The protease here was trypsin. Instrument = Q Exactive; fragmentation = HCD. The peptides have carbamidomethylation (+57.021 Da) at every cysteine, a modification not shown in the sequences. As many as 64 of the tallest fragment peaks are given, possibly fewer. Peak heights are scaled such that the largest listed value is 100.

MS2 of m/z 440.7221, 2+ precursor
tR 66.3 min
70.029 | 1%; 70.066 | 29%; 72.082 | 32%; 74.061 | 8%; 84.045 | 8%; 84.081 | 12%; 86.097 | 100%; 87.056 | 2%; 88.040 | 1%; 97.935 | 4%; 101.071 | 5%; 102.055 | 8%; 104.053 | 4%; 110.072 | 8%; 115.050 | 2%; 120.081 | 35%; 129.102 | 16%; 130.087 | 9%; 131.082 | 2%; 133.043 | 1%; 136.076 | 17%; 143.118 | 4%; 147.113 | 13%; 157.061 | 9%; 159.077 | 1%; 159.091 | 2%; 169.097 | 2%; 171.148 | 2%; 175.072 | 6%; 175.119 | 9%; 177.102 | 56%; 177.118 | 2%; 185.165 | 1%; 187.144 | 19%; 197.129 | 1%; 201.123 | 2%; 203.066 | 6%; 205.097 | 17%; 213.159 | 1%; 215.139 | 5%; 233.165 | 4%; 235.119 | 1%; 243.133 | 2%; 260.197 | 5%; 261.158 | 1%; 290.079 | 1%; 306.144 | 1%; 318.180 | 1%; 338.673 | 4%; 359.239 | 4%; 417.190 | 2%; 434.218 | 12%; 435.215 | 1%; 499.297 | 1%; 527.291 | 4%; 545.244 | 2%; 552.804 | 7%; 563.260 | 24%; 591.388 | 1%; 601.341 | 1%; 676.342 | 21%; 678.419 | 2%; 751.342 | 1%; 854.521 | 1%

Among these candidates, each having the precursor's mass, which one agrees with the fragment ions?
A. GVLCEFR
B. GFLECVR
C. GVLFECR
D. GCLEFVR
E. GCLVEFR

(B)

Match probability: 0.90
Ions assigned:
* 86.097 = imm. L/I
* 177.102 = a2
* 120.081 = imm. F
* 72.082 = imm. V
* 563.260 = y4
* 676.342 = y5
* 205.097 = b2
* 434.218 = y3
* 175.119 = y1
* 102.055 = imm. E
* 84.045 = imm. E-H2O
* 215.139 = internal LE-CO
* 338.673 = y5^2
* 233.165 = internal FL-CO
* 243.133 = internal LE
* 545.244 = y4-H2O
* 417.190 = y3-NH3
* 318.180 = b3
* 290.079 = internal EC
* 133.043 = imm. C(cam)
* 261.158 = internal FL